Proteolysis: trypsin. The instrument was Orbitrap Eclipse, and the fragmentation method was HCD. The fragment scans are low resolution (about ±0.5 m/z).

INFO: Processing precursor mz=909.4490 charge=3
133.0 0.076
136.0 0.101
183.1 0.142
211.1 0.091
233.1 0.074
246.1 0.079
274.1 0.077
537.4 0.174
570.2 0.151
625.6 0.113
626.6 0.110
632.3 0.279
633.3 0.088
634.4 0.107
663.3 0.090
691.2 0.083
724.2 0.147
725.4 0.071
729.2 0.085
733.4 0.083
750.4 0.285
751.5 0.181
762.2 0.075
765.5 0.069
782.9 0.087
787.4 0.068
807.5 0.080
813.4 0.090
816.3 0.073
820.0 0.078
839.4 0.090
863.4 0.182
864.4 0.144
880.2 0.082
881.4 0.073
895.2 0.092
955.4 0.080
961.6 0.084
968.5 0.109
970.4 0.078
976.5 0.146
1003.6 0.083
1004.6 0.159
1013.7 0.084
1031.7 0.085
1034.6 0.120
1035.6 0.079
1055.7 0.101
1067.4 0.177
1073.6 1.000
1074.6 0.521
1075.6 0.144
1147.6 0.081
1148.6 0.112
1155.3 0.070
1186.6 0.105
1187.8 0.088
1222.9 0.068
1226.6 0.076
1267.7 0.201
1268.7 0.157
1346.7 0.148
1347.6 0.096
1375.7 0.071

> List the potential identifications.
{"IYHPNVDENGQIC[Carbamidomethyl]LPIISSENWK": "99%"}

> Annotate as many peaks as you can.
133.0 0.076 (?)
136.0 0.101 (Y immonium)
183.1 0.142 (?)
211.1 0.091 (?)
233.1 0.074 (?)
246.1 0.079 (?)
274.1 0.077 (?)
537.4 0.174 (y9++)
570.2 0.151 (?)
625.6 0.113 (?)
626.6 0.110 (?)
632.3 0.279 (?)
633.3 0.088 (?)
634.4 0.107 (b11++)
663.3 0.090 (y5+)
691.2 0.083 (b12++)
724.2 0.147 (?)
725.4 0.071 (?)
729.2 0.085 (?)
733.4 0.083 (?)
750.4 0.285 (y6+)
751.5 0.181 (y6+ 13C)
762.2 0.075 (?)
765.5 0.069 (?)
782.9 0.087 (?)
787.4 0.068 (?)
807.5 0.080 (?)
813.4 0.090 (?)
816.3 0.073 (?)
820.0 0.078 (?)
839.4 0.090 (b7+)
863.4 0.182 (y7+)
864.4 0.144 (?)
880.2 0.082 (y15++)
881.4 0.073 (?)
895.2 0.092 (?)
955.4 0.080 (?)
961.6 0.084 (?)
968.5 0.109 (b8+)
970.4 0.078 (?)
976.5 0.146 (y8+)
1003.6 0.083 (?)
1004.6 0.159 (?)
1013.7 0.084 (?)
1031.7 0.085 (?)
1034.6 0.120 (?)
1035.6 0.079 (?)
1055.7 0.101 (y9-H2O+)
1067.4 0.177 (?)
1073.6 1.000 (y9+)
1074.6 0.521 (y9+ 13C)
1075.6 0.144 (?)
1147.6 0.081 (?)
1148.6 0.112 (?)
1155.3 0.070 (?)
1186.6 0.105 (y10+)
1187.8 0.088 (y10+ 13C)
1222.9 0.068 (?)
1226.6 0.076 (?)
1267.7 0.201 (b11+)
1268.7 0.157 (b11+ 13C)
1346.7 0.148 (y11+)
1347.6 0.096 (y11+ 13C)
1375.7 0.071 (?)

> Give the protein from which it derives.
Ubiquitin/ISG15-conjugating enzyme E2 L6 (UBE2L6, O14933), residues 74 to 96.

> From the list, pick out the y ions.
y5, y6, y7, y8, y9, y10, y11 and y15.

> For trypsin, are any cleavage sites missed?
Zero missed sites.

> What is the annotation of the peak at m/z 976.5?
m/z 976.5 = y8+; the last 8 residues (IISSENWK), charge 1+.